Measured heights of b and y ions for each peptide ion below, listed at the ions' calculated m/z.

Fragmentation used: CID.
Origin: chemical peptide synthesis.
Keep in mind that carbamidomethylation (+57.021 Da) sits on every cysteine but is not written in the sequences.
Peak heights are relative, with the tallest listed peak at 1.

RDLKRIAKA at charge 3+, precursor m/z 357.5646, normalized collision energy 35
193.113   0.001 [b_3^2]
218.150   0.038 [y_2]
257.161   0.009 [b_4^2]
272.135   0.604 [b_2]
279.690   0.480 [y_5^2]
289.187   0.008 [y_3]
335.211   0.067 [b_5^2]
343.737   0.013 [y_6^2]
385.219   0.028 [b_3]
391.753   0.119 [b_6^2]
400.279   0.505 [y_7^2]
402.271   0.020 [y_4]
427.272   0.224 [b_7^2]
457.793   0.022 [y_8^2]
491.319   1.000 [b_8^2]
513.314   0.020 [b_4]
558.372   0.010 [y_5]
669.415   0.004 [b_5]
686.467   0.002 [y_6]
782.500   0.001 [b_6]
799.551   0.002 [y_7]
914.578   0.001 [y_8]

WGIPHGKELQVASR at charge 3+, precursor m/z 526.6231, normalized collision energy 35
167.098   0.004 [y_3^2]
175.119   0.022 [y_1]
244.108   0.231 [b_2]
262.151   0.052 [y_2]
280.661   0.010 [y_5^2]
296.156   0.007 [b_5^2]
333.188   0.079 [y_3]
337.203   0.011 [y_6^2]
357.192   0.122 [b_3]
388.714   0.013 [b_7^2]
432.257   0.131 [y_4]
453.235   0.019 [b_8^2]
454.245   0.013 [b_4]
465.772   0.030 [y_8^2]
494.283   0.111 [y_9^2]
509.777   0.152 [b_9^2]
560.315   0.087 [y_5]
562.812   0.029 [y_10^2]
573.806   0.068 [b_10^2]
591.304   0.024 [b_5]
611.339   1.000 [y_11^2]
623.341   0.068 [b_11^2]
658.859   0.260 [b_12^2]
667.881   0.048 [y_12^2]
673.399   0.029 [y_6]
696.391   0.151 [y_13^2]
702.375   0.033 [b_13^2]
776.420   0.012 [b_7]
802.442   0.017 [y_7]
905.463   0.005 [b_8]
930.537   0.003 [y_8]
987.558   0.022 [y_9]
1018.547   0.004 [b_9]
1146.605   0.001 [b_10]

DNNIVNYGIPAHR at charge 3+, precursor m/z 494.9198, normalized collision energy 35
175.119   0.044 [y_1]
192.111   0.002 [y_3^2]
230.077   0.140 [b_2]
240.638   0.141 [y_4^2]
297.180   0.016 [y_5^2]
312.178   0.021 [y_2]
325.690   0.014 [y_6^2]
344.120   0.099 [b_3]
383.215   0.033 [y_3]
407.222   0.058 [y_7^2]
457.204   0.418 [b_4]
464.243   0.262 [y_8^2]
480.268   0.485 [y_4]
513.778   1.000 [y_9^2]
556.273   0.047 [b_5]
570.320   0.360 [y_10^2]
593.352   0.193 [y_5]
627.341   0.648 [y_11^2]
650.373   0.065 [y_6]
654.820   0.015 [b_12^2]
670.315   0.017 [b_6]
684.363   0.010 [y_12^2]
813.437   0.024 [y_7]
833.379   0.009 [b_7]
890.400   0.053 [b_8]
927.480   0.004 [y_8]
1003.484   0.011 [b_9]
1026.548   0.001 [y_9]
1171.574   0.001 [b_11]

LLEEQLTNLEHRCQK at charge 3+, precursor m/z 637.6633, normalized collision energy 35
218.105   0.001 [y_3^2]
227.175   0.044 [b_2]
275.171   0.010 [y_2]
296.155   0.002 [y_4^2]
356.218   0.013 [b_3]
364.685   0.010 [y_5^2]
429.206   0.007 [y_6^2]
435.202   0.003 [y_3]
485.261   0.017 [b_4]
542.769   0.014 [y_8^2]
591.303   0.006 [y_4]
593.293   0.056 [y_9^2]
613.319   0.024 [b_5]
649.835   0.056 [y_10^2]
713.865   0.094 [y_11^2]
726.403   0.012 [b_6]
728.362   0.009 [y_5]
738.894   0.005 [b_12^2]
778.386   0.215 [y_12^2]
818.909   0.003 [b_13^2]
827.451   0.006 [b_7]
842.907   1.000 [y_13^2]
857.405   0.005 [y_6]
882.939   0.006 [b_14^2]
899.449   0.109 [y_14^2]
941.494   0.001 [b_8]
970.489   0.002 [y_7]
1054.578   0.003 [b_9]
1084.532   0.001 [y_8]
1183.620   0.001 [b_10]
1185.579   0.001 [y_9]
1298.663   0.001 [y_10]
1320.679   0.001 [b_11]

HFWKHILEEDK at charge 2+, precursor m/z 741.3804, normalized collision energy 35
262.140   0.098 [y_2]
285.135   0.522 [b_2]
317.158   0.009 [y_5^2]
368.688   0.006 [b_5^2]
391.182   0.103 [y_3]
425.230   0.016 [b_6^2]
442.230   0.016 [y_7^2]
471.214   0.153 [b_3]
506.277   0.031 [y_8^2]
520.225   0.157 [y_4]
546.293   0.075 [b_8^2]
599.309   0.214 [b_4]
599.317   0.214 [y_9^2]
610.814   0.137 [b_9^2]
633.309   0.321 [y_5]
668.328   1.000 [b_10^2]
672.851   0.581 [y_10^2]
736.368   0.001 [b_5]
746.393   0.025 [y_6]
849.452   0.205 [b_6]
883.452   0.666 [y_7]
962.536   0.208 [b_7]
1011.547   0.374 [y_8]
1091.578   0.262 [b_8]
1197.626   0.887 [y_9]
1220.621   0.185 [b_9]
1335.648   0.100 [b_10]
1344.695   0.088 [y_10]

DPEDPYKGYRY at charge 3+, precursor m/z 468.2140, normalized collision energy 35
182.081   0.135 [y_1]
213.087   0.124 [b_2]
251.126   0.011 [y_3^2]
279.637   0.053 [y_4^2]
338.182   0.050 [y_2]
342.130   0.191 [b_3]
343.685   0.138 [y_5^2]
423.187   0.042 [b_7^2]
425.216   0.357 [y_6^2]
451.698   0.029 [b_8^2]
457.157   1.000 [b_4]
473.743   0.752 [y_7^2]
501.246   0.055 [y_3]
531.256   0.310 [y_8^2]
533.230   0.016 [b_9^2]
554.209   0.021 [b_5]
558.267   0.538 [y_4]
595.777   0.899 [y_9^2]
611.280   0.078 [b_10^2]
644.304   0.190 [y_10^2]
686.362   0.207 [y_5]
717.273   0.079 [b_6]
845.368   0.007 [b_7]
849.425   0.042 [y_6]
946.478   0.001 [y_7]
1061.505   0.001 [y_8]

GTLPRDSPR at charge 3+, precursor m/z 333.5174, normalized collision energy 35
136.589   0.001 [y_2^2]
159.076   0.081 [b_2]
175.119   0.005 [y_1]
180.106   0.001 [y_3^2]
237.619   0.001 [y_4^2]
263.161   0.005 [b_5^2]
272.160   0.018 [b_3]
272.172   0.018 [y_2]
315.670   0.009 [y_5^2]
320.674   0.007 [b_6^2]
359.204   0.005 [y_3]
364.190   0.601 [b_7^2]
364.196   0.601 [y_6^2]
369.213   0.005 [b_4]
412.717   0.003 [b_8^2]
420.738   1.000 [y_7^2]
471.262   0.005 [y_8^2]
474.231   0.003 [y_4]
525.314   0.001 [b_5]
727.373   0.001 [b_7]
727.385   0.001 [y_6]

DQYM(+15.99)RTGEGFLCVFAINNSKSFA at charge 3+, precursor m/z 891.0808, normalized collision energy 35
244.093   0.001 [b_2]
270.145   0.002 [y_5^2]
324.155   0.040 [y_3]
327.166   0.008 [y_6^2]
384.188   0.012 [y_7^2]
406.174   0.007 [b_6^2]
407.156   0.014 [b_3]
452.250   0.031 [y_4]
476.248   0.022 [y_9^2]
499.206   0.013 [b_8^2]
539.282   0.044 [y_5]
549.783   0.014 [y_10^2]
554.192   0.020 [b_4]
599.317   0.022 [y_11^2]
601.251   0.096 [b_10^2]
653.325   0.073 [y_6]
657.793   0.066 [b_11^2]
679.332   0.029 [y_12^2]
710.293   0.057 [b_5]
735.874   0.047 [y_13^2]
737.808   0.121 [b_12^2]
767.368   0.203 [y_7]
787.342   0.187 [b_13^2]
809.408   0.142 [y_14^2]
811.340   0.067 [b_6]
837.919   0.283 [y_15^2]
860.877   0.468 [b_14^2]
868.362   0.064 [b_7]
880.452   0.130 [y_8]
896.395   0.149 [b_15^2]
902.440   0.019 [y_16^2]
930.951   0.034 [y_17^2]
951.489   0.109 [y_9]
952.937   0.281 [b_16^2]
981.475   0.039 [y_18^2]
997.404   0.045 [b_8]
1009.959   0.108 [b_17^2]
1054.426   0.072 [b_9]
1059.526   0.022 [y_19^2]
1066.980   0.189 [b_18^2]
1098.558   0.107 [y_10]
1110.496   0.265 [b_19^2]
1133.043   0.041 [y_20^2]
1174.544   0.672 [b_20^2]
1197.626   0.046 [y_11]
1201.494   0.076 [b_10]
1214.575   0.052 [y_21^2]
1218.060   1.000 [b_21^2]
1278.604   0.015 [y_22^2]
1291.594   0.020 [b_22^2]
1314.578   0.030 [b_11]
1357.657   0.028 [y_12]
1470.741   0.007 [y_13]
1474.609   0.011 [b_12]
1573.677   0.021 [b_13]
1617.809   0.002 [y_14]
1720.746   0.005 [b_14]
1791.783   0.005 [b_15]
1904.867   0.008 [b_16]

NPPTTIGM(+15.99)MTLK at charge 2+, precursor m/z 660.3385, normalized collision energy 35
212.103   0.041 [b_2]
260.197   0.012 [y_2]
309.156   0.020 [b_3]
361.245   0.017 [y_3]
405.217   0.001 [y_7^2]
410.203   0.014 [b_4]
492.285   0.006 [y_4]
506.264   0.008 [y_9^2]
511.251   0.017 [b_5]
554.791   0.701 [y_10^2]
603.317   1.000 [y_11^2]
624.335   0.088 [b_6]
639.320   0.053 [y_5]
681.357   0.010 [b_7]
696.342   0.384 [y_6]
809.426   0.121 [y_7]
828.392   0.002 [b_8]
910.474   0.059 [y_8]
959.432   0.010 [b_9]
1011.521   0.056 [y_9]
1060.480   0.006 [b_10]
1108.574   0.453 [y_10]
1173.564   0.031 [b_11]
1205.627   0.001 [y_11]